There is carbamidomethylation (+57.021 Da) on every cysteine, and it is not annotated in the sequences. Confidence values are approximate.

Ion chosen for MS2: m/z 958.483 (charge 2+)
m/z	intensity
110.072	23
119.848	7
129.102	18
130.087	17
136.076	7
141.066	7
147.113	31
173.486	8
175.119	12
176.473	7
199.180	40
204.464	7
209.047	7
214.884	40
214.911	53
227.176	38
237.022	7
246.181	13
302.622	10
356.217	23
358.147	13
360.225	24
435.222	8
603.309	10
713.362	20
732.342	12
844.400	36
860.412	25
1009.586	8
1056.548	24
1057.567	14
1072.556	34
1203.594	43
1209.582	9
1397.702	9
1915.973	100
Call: LLEYGHMLVQEQDNVK
Estimated confidence: 99%
Alternatives: nothing close
PTMs: none | Molecular formula: C84H134N22O27S | Calculated monoisotopic mass: 1914.9509 Da | Explained intensity: 58% | Bonds covered: 11 of 15 | Protein's organism: Brachypodium distachyon | Observed mass: 1914.951 Da | Order not shown by the fragments: G5-H6, L8-V9, Q12-D13
Interpreted peaks:
- y1, 147.113
- y2, 246.181
- y3, 360.225
- y5, 603.309
- y6, 732.342
- y7, 860.412
- y9, 1072.556
- y10, 1203.594
- y12, 1397.702
- b2, 227.176
- b3, 356.217
- b6, 713.362
- b7, 844.400
- b9, 1056.548
- y1-H2O, 129.102
- y1-NH3, 130.087
- a2, 199.180
- immonium H, 110.072
- immonium Y, 136.076

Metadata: Source organism: Brachypodium distachyon. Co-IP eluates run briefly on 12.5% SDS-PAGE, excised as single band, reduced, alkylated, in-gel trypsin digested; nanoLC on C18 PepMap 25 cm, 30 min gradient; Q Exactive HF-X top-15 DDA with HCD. Conditions of this sample: material: leaf; health: healthy; extract: co-immunoprecipitation eluate, in-gel trypsin digest. Proteins were cut into peptides with trypsin. Multiply charged fragments may be listed at their singly charged m/z, since the data were charge-deconvoluted.